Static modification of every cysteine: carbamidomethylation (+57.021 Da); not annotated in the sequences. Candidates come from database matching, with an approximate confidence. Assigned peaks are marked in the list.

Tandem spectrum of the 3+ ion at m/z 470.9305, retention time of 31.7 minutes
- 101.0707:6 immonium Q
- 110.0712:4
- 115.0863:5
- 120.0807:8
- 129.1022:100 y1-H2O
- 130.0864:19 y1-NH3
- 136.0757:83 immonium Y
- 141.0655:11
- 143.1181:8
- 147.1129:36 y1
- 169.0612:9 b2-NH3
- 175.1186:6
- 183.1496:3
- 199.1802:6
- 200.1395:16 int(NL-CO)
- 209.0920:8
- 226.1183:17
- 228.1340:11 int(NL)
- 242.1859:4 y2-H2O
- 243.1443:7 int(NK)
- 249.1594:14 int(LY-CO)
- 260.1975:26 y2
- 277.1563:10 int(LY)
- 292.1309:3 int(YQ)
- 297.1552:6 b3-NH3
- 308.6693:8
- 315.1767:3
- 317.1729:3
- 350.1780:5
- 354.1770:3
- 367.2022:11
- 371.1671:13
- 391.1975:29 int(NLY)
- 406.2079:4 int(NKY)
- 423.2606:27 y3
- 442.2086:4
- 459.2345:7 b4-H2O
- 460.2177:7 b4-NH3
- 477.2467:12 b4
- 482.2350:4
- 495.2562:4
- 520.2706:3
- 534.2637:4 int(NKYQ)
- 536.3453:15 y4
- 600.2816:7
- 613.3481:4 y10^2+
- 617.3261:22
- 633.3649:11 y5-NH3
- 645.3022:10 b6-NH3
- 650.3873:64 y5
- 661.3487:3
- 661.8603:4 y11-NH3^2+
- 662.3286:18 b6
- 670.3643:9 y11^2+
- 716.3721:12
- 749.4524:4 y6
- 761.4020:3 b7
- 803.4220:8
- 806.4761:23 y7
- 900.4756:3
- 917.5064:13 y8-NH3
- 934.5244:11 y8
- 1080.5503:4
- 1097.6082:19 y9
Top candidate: ANKYQGVNLYIK, confident, 99%
Modifications: none
Backbone bonds with an ion: 11 of 11
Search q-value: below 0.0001
Protein match: Polyadenylate-binding protein (SMACR_03445, A0A8S8ZXM2)
Position in protein: 339-350
Taxon: Sordaria macrospora
Measured neutral mass: 1409.770 Da

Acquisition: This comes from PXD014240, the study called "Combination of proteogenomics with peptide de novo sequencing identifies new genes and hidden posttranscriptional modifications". Organism(s): Sordaria macrospora. The proteins underwent trypsin digestion.